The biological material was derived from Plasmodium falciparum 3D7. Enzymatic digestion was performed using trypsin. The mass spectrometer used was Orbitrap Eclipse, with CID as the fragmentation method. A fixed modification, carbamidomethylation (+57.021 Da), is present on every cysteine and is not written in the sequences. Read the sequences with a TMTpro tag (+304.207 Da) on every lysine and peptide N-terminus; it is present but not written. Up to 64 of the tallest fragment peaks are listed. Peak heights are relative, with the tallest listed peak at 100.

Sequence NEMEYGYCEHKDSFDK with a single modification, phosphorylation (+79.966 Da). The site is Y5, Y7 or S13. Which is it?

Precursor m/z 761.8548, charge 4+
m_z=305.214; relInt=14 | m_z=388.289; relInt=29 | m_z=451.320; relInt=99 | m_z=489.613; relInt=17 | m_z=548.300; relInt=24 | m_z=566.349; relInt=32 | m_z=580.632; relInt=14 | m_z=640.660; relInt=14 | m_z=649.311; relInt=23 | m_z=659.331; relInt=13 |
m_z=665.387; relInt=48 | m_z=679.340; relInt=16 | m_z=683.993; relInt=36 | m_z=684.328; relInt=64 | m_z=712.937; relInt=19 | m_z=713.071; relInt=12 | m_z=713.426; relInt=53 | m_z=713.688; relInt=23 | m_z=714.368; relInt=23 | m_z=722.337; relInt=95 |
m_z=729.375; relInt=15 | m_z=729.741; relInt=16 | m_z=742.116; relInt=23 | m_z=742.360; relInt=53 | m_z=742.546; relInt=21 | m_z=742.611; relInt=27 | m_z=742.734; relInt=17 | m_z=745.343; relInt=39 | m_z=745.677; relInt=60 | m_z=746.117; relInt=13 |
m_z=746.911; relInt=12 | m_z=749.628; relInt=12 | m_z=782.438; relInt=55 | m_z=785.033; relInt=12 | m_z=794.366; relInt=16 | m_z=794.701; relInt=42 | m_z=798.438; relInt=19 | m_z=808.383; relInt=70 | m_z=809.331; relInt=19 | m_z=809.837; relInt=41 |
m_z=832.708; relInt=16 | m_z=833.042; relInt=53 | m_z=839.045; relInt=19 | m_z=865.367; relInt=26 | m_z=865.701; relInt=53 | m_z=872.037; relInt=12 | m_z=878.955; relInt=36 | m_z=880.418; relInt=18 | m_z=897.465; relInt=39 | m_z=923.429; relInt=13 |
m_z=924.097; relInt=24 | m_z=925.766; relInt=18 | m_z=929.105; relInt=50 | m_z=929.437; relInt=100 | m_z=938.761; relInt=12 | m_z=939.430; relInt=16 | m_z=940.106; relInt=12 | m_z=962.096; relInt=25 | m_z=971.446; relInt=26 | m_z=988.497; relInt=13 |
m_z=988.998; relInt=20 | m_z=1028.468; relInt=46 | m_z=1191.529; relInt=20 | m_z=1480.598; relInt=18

With the modification at S13, the peptide reads NEMEYGYCEHKDS[+79.9663]FDK. The fragment evidence, b11^3 at 683.993, y6^2 at 714.368 and b12^3 at 722.337, agrees with S13 but not with Y7. The modification must be on S13, not on Y5, to fit b11^3 at 683.993, b12^3 at 722.337 and b6 at 1028.468.

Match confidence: 0.99
Fragment ions:
- 451.32: y1
- 722.34: b12^3
- 808.38: b4
- 684.33: b11^3 13C
- 782.44: y4-H3PO4
- 833.04: y14^3
- 865.70: b15^3 13C
- 665.39: y6-H3PO4^2
- 1028.47: b6
- 897.47: y5-H3PO4
- 683.99: b11^3
- 566.35: y2
- 865.37: b15^3
- 971.45: b5
- 548.30: b2
- 714.37: y6^2
- 1191.53: b7
- 989.00: y11-H3PO4^2 13C
- 798.44: y8-H3PO4^2
- 809.33: b10^2
- 880.42: y4
- 1480.60: b9
- 679.34: b3
- 305.21: tag ion
- 988.50: y11-H3PO4^2